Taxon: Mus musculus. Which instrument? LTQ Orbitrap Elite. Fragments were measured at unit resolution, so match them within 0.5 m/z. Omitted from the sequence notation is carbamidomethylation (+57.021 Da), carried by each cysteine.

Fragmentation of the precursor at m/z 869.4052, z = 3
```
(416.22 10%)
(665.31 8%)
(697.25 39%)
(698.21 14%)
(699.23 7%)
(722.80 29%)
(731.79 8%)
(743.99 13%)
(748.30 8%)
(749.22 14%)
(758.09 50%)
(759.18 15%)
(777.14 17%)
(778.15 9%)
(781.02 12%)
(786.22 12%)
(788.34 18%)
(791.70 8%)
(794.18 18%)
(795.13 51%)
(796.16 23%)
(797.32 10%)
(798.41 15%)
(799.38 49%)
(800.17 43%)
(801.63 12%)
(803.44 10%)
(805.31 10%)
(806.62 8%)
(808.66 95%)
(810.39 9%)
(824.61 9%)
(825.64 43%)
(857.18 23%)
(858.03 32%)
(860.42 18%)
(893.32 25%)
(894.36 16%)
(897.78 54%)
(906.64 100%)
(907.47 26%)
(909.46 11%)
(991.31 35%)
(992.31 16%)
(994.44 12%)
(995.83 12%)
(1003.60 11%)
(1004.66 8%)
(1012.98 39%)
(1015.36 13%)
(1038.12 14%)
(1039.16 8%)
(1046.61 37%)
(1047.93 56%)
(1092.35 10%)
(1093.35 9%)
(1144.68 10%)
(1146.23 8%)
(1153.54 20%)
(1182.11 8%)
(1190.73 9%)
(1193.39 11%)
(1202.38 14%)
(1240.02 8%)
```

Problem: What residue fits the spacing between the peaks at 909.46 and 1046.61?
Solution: It works out to 137.15, which fits histidine (H) (residue mass 137.06).

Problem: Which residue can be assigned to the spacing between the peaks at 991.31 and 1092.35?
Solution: The interval measures 101.04 and matches threonine (T), residue mass 101.05.

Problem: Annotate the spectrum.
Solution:
y_4: 416.22
y_7 +PDS(+79.97): 795.13
y_9 +PV: 991.31
y_10 +T: 1092.35
y_15^2: 781.02
y_23^2: 1240.02
b_8: 909.46
b_9 +H: 1046.61
b_12^2 +GPE: 665.31
b_14^2 +NA: 758.09
b_15^2 +T: 808.66
b_17^2 +PV: 906.64
b_19^2 +PD: 1012.98
b_21^2 +S(+79.97)P: 1144.68
y_7-H3PO4: 697.25
y_7-H2O: 777.14
y_9-H3PO4: 893.32
y_10-H3PO4: 994.44
y_15-H3PO4^2: 731.79
y_23-H3PO4^2: 1190.73
b_15-H2O^2: 799.38
b_19-H2O^2: 1003.60
b_16^2 or y_17-H3PO4^2: 857.18
y_7-H2O M+1: 778.15
y_7 M+1: 796.16
y_9 M+1: 992.31

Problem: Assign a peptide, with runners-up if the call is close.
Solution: KGHVTWSLHGPENATPVPDS(+79.97)PDGK
Confidence: confident

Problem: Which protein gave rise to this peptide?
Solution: Tyrosine-protein phosphatase non-receptor type 12 (Ptpn12, P35831), residues 531 to 554.

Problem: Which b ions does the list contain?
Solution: b8, b9, b12, b14, b15, b17, b19 and b21.